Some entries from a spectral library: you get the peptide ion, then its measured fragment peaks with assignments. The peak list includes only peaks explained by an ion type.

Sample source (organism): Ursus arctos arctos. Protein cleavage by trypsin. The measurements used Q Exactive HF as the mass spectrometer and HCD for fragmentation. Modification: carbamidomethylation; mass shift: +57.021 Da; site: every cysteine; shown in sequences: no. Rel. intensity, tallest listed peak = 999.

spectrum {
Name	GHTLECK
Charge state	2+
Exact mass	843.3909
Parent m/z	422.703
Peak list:
* 74.0607|42 = Imm-T
* 84.0451|116 = Imm-E-H2O
* 84.0815|668 = Imm-K-NH3
* 86.0972|208 = Imm-L/I
* 101.1076|44 = Imm-K
* 102.0557|71 = Imm-E
* 110.0718|487 = Imm-H
* 129.1026|999 = y1-H2O
* 130.0868|171 = y1-NH3
* 133.0434|238 = Imm-C(cam)
* 147.1131|240 = y1
* 167.0933|337 = a2
* 195.0881|847 = b2
* 278.1259|76 = b3-H2O
* 289.1314|46 = y2-H2O
* 290.1159|47 = y2-NH3
* 296.1354|122 = b3
* 307.1431|423 = y2
* 344.1816|41 = internal TLE
* 385.1891|102 = y6-H2O^2
* 391.2079|69 = b4-H2O
* 394.1909|43 = y6^2
* 413.6996|129 = p-H2O^2
* 418.1755|126 = y3-H2O
* 436.1858|71 = y3
* 504.2158|36 = internal TLEC
* 520.2518|84 = b5-H2O
* 549.2698|86 = y4
* 632.3125|43 = y5-H2O
* 650.3196|174 = y5
}
Confidence in the match: confident

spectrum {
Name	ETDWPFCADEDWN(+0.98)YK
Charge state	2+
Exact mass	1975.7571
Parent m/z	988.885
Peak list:
* 136.0760|298 = Imm-Y
* 147.1132|232 = y1
* 159.0920|999 = Imm-W
* 213.0873|206 = b2-H2O
* 310.1764|759 = y2
* 328.1142|472 = b3-H2O
* 346.1250|526 = b3
* 405.1594|288 = internal PFC
* 425.2034|231 = y3
* 591.2365|245 = internal WPFC
* 611.2823|400 = y4
* 723.2876|218 = y11^2
* 1041.4205|224 = y8
* 1201.4471|310 = y9
* 1348.5105|182 = y10
* 1445.5752|948 = y11
}
Confidence in the match: confident

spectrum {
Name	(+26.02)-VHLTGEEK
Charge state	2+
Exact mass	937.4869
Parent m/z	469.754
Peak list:
* 72.0815|188 = Imm-V
* 84.0451|87 = Imm-E-H2O
* 84.0815|542 = Imm-K-NH3
* 86.0971|242 = Imm-L/I
* 98.0971|181 = a1
* 101.1081|38 = Imm-K
* 102.0555|152 = Imm-E
* 110.0719|203 = Imm-H
* 129.1027|729 = y1-H2O
* 130.0867|319 = y1-NH3
* 147.1131|398 = y1
* 159.0766|35 = internal TG
* 187.0714|58 = internal GE
* 187.1445|29 = internal LT-CO
* 197.1287|32 = internal LT-H2O
* 215.1394|67 = internal LT
* 235.1557|999 = a2
* 258.1452|342 = y2-H2O
* 263.1510|593 = b2
* 276.1559|281 = y2
* 288.1183|63 = internal TGE
* 316.1143|43 = internal GEE
* 348.2384|29 = a3
* 376.2347|157 = b3
* 387.1898|43 = y3-H2O
* 401.2013|50 = internal LTGE
* 407.2081|40 = y7^2
* 417.1649|57 = internal TGEE
* 462.2199|171 = y4
* 477.2864|49 = b4
* 534.3055|30 = b5
* 563.2683|289 = y5
* 658.3432|52 = y6-H2O
* 663.3461|78 = b6
* 676.3525|597 = y6
* 813.4111|31 = y7
}
Confidence in the match: probable